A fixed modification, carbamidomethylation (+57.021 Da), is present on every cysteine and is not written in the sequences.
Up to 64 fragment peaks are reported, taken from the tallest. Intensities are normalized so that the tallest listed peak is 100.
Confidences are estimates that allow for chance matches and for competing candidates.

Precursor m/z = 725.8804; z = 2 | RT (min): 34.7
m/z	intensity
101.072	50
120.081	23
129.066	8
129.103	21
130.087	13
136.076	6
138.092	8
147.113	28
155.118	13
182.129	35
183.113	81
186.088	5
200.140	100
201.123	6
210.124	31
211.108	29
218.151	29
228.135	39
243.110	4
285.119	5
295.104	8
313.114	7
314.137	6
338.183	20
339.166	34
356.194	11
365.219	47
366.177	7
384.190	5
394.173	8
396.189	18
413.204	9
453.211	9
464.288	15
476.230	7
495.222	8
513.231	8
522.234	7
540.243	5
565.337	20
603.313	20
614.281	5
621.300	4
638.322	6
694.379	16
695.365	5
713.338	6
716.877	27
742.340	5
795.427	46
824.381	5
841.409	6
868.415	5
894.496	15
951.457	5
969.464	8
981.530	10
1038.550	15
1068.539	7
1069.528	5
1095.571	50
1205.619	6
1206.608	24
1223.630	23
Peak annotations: 101.072 a1, 120.081 imm(F), 129.103 y1-H2O, 130.087 y1-NH3, 147.113 y1, 186.088 internal QG, 200.140 a2, 201.123 y2-NH3, 210.124 b2-H2O, 211.108 b2-NH3, 218.151 y2, 228.135 b2, 243.110 internal QGG, 338.183 b3-H2O, 339.166 b3-NH3, 356.194 b3, 365.219 y3, 396.189 b4-NH3, 453.211 b5-NH3, 464.288 y4, 540.243 b6-NH3, 565.337 y5, 603.313 y12-H2O++, 638.322 b7-H2O, 694.379 y6, 716.877 prec-H2O++, 795.427 y7, 868.415 b9-H2O, 894.496 y8, 969.464 b10-H2O, 981.530 y9, 1038.550 y10, 1068.539 b11-H2O, 1069.528 b11-NH3, 1095.571 y11, 1205.619 y12-H2O, 1206.608 y12-NH3, 1223.630 y12
Sequence: QVQGGSVTETVFAK (prob. 99%)
Modifications: none
Chemical formula: C63H103N17O22
Share of listed intensity explained: 75%
Cleavages seen: 12 of 13
Source protein: Microbial-type PARG catalytic domain-containing protein (FUG_LOCUS477353, A0A2H3H0W6)
Residues: 237-250
Taxon: Gibberella zeae
Precursor neutral mass: 1449.746 Da

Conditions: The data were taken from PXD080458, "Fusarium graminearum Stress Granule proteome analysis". Origin (species): Fusarium graminearum. Stress granule-enriched fraction separated by SDS-PAGE; bands excised and trypsin digested; EASY-nLC-1000 with PepMap C18, 90 min gradient; Q Exactive, positive mode, data-dependent top-10 HCD. The sample: extract: stress granule-enriched fraction. The protein sample was treated with trypsin for digestion. Instrument of acquisition: Q Exactive.